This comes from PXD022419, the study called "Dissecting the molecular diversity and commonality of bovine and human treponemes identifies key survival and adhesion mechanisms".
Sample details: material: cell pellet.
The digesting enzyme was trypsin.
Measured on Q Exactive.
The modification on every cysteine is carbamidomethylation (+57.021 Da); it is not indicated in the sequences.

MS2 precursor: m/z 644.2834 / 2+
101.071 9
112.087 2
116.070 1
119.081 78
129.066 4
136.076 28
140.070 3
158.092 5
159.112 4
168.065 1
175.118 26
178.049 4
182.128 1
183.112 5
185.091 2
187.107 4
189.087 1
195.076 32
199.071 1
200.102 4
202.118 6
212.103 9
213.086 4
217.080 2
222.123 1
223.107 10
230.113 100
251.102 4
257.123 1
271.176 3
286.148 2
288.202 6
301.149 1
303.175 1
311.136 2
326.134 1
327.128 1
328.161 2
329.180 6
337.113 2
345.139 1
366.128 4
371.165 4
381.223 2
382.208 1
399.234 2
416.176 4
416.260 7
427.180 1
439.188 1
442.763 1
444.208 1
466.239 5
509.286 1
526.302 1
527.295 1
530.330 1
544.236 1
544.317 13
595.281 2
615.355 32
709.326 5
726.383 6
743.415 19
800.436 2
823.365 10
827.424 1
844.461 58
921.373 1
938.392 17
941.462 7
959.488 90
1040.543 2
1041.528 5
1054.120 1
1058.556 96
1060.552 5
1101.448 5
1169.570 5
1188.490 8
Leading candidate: VSYDNNEYQR (0.99)
Elemental formula: C54H78N16O21; Calculated monoisotopic mass: 1286.5527 Da; Share of listed intensity explained: 16%; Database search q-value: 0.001; Measured neutral mass: 1286.552 Da; Cleavage: one end was not made by the enzyme; Stretches of unproven order: none
Assignments:
101.071	imm. Q
112.087	imm. R-NH3
136.076	imm. Y
158.092	y1-NH3
159.112	a2
175.118	y1
187.107	b2
286.148	y2-NH3
303.175	y2
466.239	y3
595.281	y4
709.326	y5
823.365	y6
921.373	y7-NH3
938.392	y7
1101.448	y8
1188.490	y9